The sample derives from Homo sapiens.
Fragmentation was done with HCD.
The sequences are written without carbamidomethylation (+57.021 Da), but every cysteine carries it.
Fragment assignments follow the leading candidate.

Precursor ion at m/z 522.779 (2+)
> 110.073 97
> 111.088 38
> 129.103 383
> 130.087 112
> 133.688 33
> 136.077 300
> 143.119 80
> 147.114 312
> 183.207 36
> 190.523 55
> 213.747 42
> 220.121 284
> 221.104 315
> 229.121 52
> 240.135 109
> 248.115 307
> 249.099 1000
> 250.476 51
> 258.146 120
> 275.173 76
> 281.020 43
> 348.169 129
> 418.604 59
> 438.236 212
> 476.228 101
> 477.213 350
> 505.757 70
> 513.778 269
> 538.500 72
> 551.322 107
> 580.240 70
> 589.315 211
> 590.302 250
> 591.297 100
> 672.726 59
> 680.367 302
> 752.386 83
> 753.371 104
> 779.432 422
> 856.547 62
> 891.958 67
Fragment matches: 249.099: b2-NH3 | 779.432: y6 | 129.103: y1-H2O | 477.213: b4-NH3 | 147.114: y1 | 248.115: b2-H2O | 680.367: y5 | 136.077: Y immonium | 513.778: p-H2O(2+) | 590.302: b5-NH3 | 438.236: y3 | 589.315: b5-H2O | 348.169: b3-NH3 | 258.146: y2-NH3 | 130.087: y1-NH3 | 551.322: y4 | 476.228: b4-H2O | 110.073: H immonium | 275.173: y2 | 229.121: internal VE
Plausible peptides:
1. QHVELYQK - near certain
Molecular formula: C47H73N13O14; Intensity explained: 74%; Precursor neutral mass: 1043.543 Da; Order taken from the database: Q1-H2